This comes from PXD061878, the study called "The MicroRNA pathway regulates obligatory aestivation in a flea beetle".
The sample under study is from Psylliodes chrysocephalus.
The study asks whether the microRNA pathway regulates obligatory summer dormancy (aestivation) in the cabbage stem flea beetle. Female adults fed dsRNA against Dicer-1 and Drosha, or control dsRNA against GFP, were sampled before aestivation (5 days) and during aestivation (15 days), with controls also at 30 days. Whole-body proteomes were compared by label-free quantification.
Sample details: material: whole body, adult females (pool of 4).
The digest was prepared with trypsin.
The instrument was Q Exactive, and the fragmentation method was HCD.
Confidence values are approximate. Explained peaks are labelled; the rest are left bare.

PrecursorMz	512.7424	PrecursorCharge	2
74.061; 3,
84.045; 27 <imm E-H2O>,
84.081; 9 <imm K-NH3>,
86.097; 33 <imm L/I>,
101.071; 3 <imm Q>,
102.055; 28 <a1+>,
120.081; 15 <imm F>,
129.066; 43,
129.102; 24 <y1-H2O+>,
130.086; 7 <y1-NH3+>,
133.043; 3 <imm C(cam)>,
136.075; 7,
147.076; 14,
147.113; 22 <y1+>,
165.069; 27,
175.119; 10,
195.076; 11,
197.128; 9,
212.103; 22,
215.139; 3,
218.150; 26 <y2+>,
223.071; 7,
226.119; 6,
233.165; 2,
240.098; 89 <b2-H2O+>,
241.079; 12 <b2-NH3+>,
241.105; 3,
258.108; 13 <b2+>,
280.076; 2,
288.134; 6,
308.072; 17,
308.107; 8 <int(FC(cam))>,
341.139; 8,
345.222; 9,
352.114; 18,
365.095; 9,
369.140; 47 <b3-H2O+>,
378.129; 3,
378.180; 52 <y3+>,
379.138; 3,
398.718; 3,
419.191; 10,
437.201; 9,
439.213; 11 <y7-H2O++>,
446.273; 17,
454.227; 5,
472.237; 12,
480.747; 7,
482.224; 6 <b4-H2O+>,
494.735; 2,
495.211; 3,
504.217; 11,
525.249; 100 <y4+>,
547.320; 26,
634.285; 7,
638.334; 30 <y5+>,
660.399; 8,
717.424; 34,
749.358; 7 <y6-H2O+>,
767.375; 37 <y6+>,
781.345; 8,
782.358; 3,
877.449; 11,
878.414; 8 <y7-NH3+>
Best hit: EQEIFC(cam)AK
Confidence: almost certain
Mods: carbamidomethylation on C6; Elemental formula: C44H69N11O15S; Theoretical neutral mass: 1023.4695 Da; Mass error: +0.7 ppm; Share of listed intensity explained: 60%; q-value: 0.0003; Protein: Four and a half LIM domains protein 2 (PSYICH_LOCUS9701, A0A9P0GF47); Protein's organism: Psylliodes chrysocephalus; Observed mass: 1023.470 Da
Probable second peptide in the scan: M(ox)C(cam)GLTTGLR (2+), giving y1+ (175.12), b2+ (308.07), y3+ (345.22), b3+ (365.10), y4+ (446.27), y5+ (547.32), y6+ (660.40), y7+ (717.42)